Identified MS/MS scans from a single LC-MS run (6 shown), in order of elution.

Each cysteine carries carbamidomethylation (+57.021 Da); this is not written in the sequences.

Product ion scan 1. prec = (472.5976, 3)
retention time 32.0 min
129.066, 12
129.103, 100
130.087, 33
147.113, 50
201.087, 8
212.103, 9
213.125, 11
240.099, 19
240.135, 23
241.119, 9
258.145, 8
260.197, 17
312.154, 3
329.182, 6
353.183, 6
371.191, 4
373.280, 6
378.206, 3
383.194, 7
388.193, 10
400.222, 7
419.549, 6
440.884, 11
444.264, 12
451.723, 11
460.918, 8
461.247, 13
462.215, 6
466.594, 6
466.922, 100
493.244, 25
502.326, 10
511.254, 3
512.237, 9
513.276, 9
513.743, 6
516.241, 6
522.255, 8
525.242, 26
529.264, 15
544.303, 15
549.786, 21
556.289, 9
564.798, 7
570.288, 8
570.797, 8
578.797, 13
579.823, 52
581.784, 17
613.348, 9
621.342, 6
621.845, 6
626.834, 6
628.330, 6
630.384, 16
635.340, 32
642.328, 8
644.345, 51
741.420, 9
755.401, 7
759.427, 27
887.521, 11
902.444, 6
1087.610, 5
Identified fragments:
  147.11 y1 +K
  260.20 y2 +L
  373.28 y3 +L
  502.33 y4 +E
  630.38 y5 +Q
  759.43 y6 +E
  887.52 y7 +K
  444.26 y7²⁺
  1087.61 y9 +AE
  544.30 y9²⁺
  579.82 y10²⁺ +A
  644.35 y11²⁺ +E
  258.15 b2 +KE
  329.18 b3 +A
  400.22 b4 +A
  529.26 b5 +E
  522.26 b9²⁺
  578.80 b10²⁺ +L
  635.34 b11²⁺ +L
  129.10 y1-H2O
  130.09 y1-NH3
  741.42 y6-H2O
  240.14 b2-H2O
  241.12 b2-NH3
  312.15 b3-NH3
  383.19 b4-NH3
  511.25 b5-H2O
  512.24 b5-NH3
  513.74 b9-NH3²⁺
  570.29 b10-NH3²⁺
  466.59 p-H2O³⁺
  466.92 p-NH3³⁺
  201.09 int. EA
  353.18 int. QEL-H2O
  371.19 int. QEL
Interpretation: KEAAEKEQELLK
Probability: 0.99
Modified residues: none
Mass error: +3.0 ppm
Matched intensity: 70%
Species: Homo sapiens
Order not shown by the fragments: none

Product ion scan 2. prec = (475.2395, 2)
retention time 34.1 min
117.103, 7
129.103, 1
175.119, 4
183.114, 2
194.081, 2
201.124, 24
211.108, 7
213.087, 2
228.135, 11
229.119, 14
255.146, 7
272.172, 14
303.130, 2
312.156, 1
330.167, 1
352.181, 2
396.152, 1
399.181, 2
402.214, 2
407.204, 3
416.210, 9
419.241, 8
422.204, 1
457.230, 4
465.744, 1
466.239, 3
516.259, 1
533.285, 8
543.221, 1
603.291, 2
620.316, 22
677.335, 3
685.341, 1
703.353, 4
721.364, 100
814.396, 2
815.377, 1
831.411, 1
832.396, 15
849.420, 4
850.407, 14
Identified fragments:
  175.12 y1 +R
  272.17 y2 +P
  419.24 y3 +F
  533.29 y4 +N
  620.32 y5 +S
  721.36 y6 +T
  850.41 y7 +Q(deam)
  229.12 b2 +VQ(deam)
  330.17 b3 +T
  255.15 y2-NH3
  402.21 y3-NH3
  516.26 y4-NH3
  603.29 y5-NH3
  703.35 y6-H2O
  352.18 y6-H2O²⁺
  832.40 y7-H2O
  211.11 b2-H2O
  312.16 b3-H2O
  201.12 a2
  466.24 p-H2O²⁺
  303.13 int. TSN
Interpretation: VQ(deam)TSNFPR
Probability: 0.98
Modified residues: deamidation on Q2
Mass error: -2.2 ppm
Matched intensity: 81%
Species: Homo sapiens
Order not shown by the fragments: none

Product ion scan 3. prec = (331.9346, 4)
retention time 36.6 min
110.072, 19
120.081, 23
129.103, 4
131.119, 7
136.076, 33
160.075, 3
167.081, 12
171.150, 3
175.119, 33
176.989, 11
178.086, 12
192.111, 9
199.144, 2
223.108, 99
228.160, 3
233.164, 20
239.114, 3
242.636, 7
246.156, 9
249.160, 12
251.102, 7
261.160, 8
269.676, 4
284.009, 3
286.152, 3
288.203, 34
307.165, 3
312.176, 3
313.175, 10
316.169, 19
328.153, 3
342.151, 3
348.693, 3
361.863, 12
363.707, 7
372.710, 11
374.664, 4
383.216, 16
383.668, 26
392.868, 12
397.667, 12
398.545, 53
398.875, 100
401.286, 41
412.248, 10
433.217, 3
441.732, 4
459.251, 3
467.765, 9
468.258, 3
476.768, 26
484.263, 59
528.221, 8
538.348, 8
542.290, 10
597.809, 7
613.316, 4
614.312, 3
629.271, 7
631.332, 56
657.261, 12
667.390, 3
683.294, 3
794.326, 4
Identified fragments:
  175.12 y1 +R
  288.20 y2 +L
  401.29 y3 +L
  538.35 y4 +H
  269.68 y4²⁺
  667.39 y5 +E
  412.25 y6²⁺ +R
  476.77 y7²⁺ +E
  542.29 y8²⁺ +M
  361.86 y8³⁺
  261.16 y4-NH3²⁺
  467.77 y7-H2O²⁺
  468.26 y7-NH3²⁺
  597.81 y9-NH3²⁺
  110.07 H immonium
Interpretation: LQMEREHLLR
Probability: 0.99
Modified residues: none
Mass error: +0.9 ppm
Matched intensity: 24%
Species: Homo sapiens
Order not shown by the fragments: L1-Q2

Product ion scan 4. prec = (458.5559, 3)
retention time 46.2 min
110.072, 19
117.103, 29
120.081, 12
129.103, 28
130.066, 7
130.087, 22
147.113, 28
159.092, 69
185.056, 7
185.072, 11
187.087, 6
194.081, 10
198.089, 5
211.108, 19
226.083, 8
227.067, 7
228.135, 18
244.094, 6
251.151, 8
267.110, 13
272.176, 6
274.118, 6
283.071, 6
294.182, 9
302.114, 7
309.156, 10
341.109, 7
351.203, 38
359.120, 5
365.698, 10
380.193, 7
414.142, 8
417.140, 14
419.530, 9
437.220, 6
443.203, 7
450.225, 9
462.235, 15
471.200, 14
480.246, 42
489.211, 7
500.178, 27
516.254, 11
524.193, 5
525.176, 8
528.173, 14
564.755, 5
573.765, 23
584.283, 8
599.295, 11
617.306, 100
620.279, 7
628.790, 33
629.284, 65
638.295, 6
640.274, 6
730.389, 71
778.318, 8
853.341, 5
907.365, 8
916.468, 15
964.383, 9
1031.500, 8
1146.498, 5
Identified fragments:
  147.11 y1 +K
  294.18 y2 +F
  351.20 y3 +G
  480.25 y4 +E
  617.31 y5 +H
  309.16 y5²⁺
  730.39 y6 +L
  365.70 y6²⁺
  916.47 y7 +W
  1031.50 y8 +D
  516.25 y8²⁺
  573.77 y9²⁺ +N(deam)
  228.14 b2 +VQ
  129.10 y1-H2O
  130.09 y1-NH3
  462.24 y4-H2O
  599.30 y5-H2O
  450.23 y7-NH3²⁺
  564.76 y9-H2O²⁺
  628.79 y10-H2O²⁺
  629.28 y10-NH3²⁺
  211.11 b2-NH3
  244.09 int. QN(deam)
  251.15 int. LH
  267.11 int. HE
  274.12 int. DW-CO
  302.11 int. DW
  359.12 int. QN(deam)D
  380.19 int. LHE
  417.14 int. N(deam)DW
  471.20 int. HEGF
  110.07 H immonium
  120.08 F immonium
  159.09 W immonium
Interpretation: VQN(deam)DWLHEGFK
Probability: 0.99
Modified residues: deamidation on N3
Mass error: +3.4 ppm
Matched intensity: 75%
Species: Homo sapiens
Order not shown by the fragments: V1-Q2

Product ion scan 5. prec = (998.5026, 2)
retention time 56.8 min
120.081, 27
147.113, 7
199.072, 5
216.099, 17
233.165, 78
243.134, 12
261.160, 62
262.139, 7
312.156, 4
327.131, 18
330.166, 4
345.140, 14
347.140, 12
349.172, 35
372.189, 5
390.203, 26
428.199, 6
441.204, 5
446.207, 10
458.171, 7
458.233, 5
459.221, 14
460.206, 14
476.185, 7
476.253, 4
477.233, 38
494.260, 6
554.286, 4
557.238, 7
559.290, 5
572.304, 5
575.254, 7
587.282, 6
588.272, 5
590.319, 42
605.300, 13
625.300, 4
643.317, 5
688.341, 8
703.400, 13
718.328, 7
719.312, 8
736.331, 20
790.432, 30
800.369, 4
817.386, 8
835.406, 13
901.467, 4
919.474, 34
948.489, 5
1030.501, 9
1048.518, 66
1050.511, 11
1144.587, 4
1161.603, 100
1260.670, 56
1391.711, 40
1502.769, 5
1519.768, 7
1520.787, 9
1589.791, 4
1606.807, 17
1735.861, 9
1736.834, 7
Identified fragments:
  147.11 y1 +K
  262.14 y2 +D
  349.17 y3 +S
  590.32 y5 +LQ
  703.40 y6 +I
  790.43 y7 +S
  919.47 y8 +E
  1048.52 y9 +E
  1161.60 y10 +I
  1260.67 y11 +V
  1391.71 y12 +M
  1606.81 y14 +SQ
  261.16 b2 +FL
  390.20 b3 +E
  477.23 b4 +S
  605.30 b5 +Q
  736.33 b6 +M
  835.41 b7 +V
  948.49 b8 +I
  1519.77 b13
  460.21 y4-NH3
  572.30 y5-H2O
  901.47 y8-H2O
  1030.50 y9-H2O
  372.19 b3-H2O
  459.22 b4-H2O
  587.28 b5-H2O
  588.27 b5-NH3
  718.33 b6-H2O
  719.31 b6-NH3
  817.39 b7-H2O
  233.17 a2
  216.10 int. SQ
  243.13 int. LE
  312.16 int. LES-H2O
  327.13 int. ESQ-H2O
  330.17 int. LES
  345.14 int. ESQ
  347.14 int. SQM
  446.21 int. SQMV
  476.19 int. ESQM
  120.08 F immonium
Interpretation: FLESQMVIEESILQSDK
Probability: 0.99
Modified residues: none
Mass error: +1.8 ppm
Matched intensity: 87%
Species: Homo sapiens
Order not shown by the fragments: F1-L2

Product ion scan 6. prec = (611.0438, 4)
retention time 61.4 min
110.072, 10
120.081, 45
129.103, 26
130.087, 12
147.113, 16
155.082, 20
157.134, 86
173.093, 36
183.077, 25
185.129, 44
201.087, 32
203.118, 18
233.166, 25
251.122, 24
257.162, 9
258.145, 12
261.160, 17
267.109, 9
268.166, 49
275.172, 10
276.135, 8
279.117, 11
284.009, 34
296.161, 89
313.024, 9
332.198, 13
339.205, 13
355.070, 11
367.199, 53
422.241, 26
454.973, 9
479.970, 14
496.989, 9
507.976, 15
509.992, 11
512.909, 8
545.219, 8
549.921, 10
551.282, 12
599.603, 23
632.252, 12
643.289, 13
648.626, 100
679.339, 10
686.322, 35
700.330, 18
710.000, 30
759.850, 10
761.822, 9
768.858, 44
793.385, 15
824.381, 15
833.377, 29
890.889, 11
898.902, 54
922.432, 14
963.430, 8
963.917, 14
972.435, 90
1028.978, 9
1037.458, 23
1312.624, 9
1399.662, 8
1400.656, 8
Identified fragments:
  147.11 y1 +K
  275.17 y2 +Q
  422.24 y3 +F
  551.28 y4 +E
  679.34 y5 +Q
  793.39 y6 +N
  922.43 y7 +E
  1037.46 y8 +D
  1312.62 y10 +FK
  1399.66 y11 +S
  700.33 y11²⁺
  768.86 y12²⁺ +H
  512.91 y12³⁺
  833.38 y13²⁺ +E
  898.90 y14²⁺ +M
  599.60 y14³⁺
  972.44 y15²⁺ +F
  648.63 y15³⁺
  1028.98 y16²⁺ +I
  686.32 y16³⁺
  710.00 y17³⁺ +A
  201.09 b2 +EA
  129.10 y1-H2O
  130.09 y1-NH3
  257.16 y2-H2O
  258.15 y2-NH3
  759.85 y12-H2O²⁺
  824.38 y13-H2O²⁺
  963.43 y15-H2O²⁺
  963.92 y15-NH3²⁺
  183.08 b2-H2O
  296.16 b3-H2O
  367.20 b4-H2O
  173.09 a2
  157.13 int. AI-CO
  185.13 int. AI
  233.17 int. IF-CO
  251.12 int. FM-CO
  261.16 int. IF
  267.11 int. EH
  276.14 int. FQ
  279.12 int. FM
  332.20 int. AIF
  545.22 int. FMEH
  110.07 H immonium
  120.08 F immonium
  1400.66 y11 M+1
Interpretation: EAIAIFMEHSFKDENQEFQK
Probability: 0.99
Modified residues: none
Mass error: +3.8 ppm
Matched intensity: 82%
Species: Homo sapiens
Order not shown by the fragments: E1-A2, F11-K12

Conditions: Organism: Homo sapiens. Proteins were subjected to digestion with trypsin. Note that fragmentation was by HCD.